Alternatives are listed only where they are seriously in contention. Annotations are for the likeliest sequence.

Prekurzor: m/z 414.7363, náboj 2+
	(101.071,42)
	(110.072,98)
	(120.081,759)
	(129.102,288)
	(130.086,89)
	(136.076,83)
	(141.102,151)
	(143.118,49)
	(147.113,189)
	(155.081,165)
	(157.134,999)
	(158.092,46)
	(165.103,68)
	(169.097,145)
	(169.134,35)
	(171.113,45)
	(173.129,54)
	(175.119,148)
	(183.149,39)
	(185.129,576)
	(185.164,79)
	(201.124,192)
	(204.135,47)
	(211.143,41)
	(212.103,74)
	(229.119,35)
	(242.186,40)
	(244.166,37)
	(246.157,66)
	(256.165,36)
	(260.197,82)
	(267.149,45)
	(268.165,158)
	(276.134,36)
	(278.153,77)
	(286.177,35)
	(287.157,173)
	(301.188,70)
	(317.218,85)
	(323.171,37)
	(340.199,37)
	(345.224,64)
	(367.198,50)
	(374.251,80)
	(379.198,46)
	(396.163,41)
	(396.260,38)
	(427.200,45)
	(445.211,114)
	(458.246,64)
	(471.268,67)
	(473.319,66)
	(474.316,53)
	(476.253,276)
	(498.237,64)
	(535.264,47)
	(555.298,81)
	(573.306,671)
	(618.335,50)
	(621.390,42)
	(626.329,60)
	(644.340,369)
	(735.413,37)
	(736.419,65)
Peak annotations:
y(1) +K: 147.113
y(2) +M: 278.153
y(3) +T: 379.198
y(4) +P: 476.253
y(5) +P: 573.306
y(5)++: 287.157
y(6) +A: 644.340
b(2) +AL: 185.129
b(3) +A: 256.165
y(1)-H2O: 129.102
y(1)-NH3: 130.086
y(4)-H2O: 458.246
y(5)-H2O: 555.298
y(6)-H2O: 626.329
a(2): 157.134
int. AP-CO: 141.102
int. AP: 169.097
int. APPT: 367.198
int. PPTM: 427.200
First choice: ALAPPTMK
Probability: 99%
Elemental formula: C37H65N9O10S
Mass error: +0.6 ppm
Share of listed intensity explained: 55%
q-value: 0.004
Neutral mass: 827.458 Da
Specificity: one end was not made by the enzyme

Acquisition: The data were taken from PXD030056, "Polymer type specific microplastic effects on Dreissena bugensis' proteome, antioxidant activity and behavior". Material from Dreissena rostriformis bugensis was analysed. Recorded for this sample: material: digestive gland. Protease used: trypsin. Instrument | Q Exactive HF-X.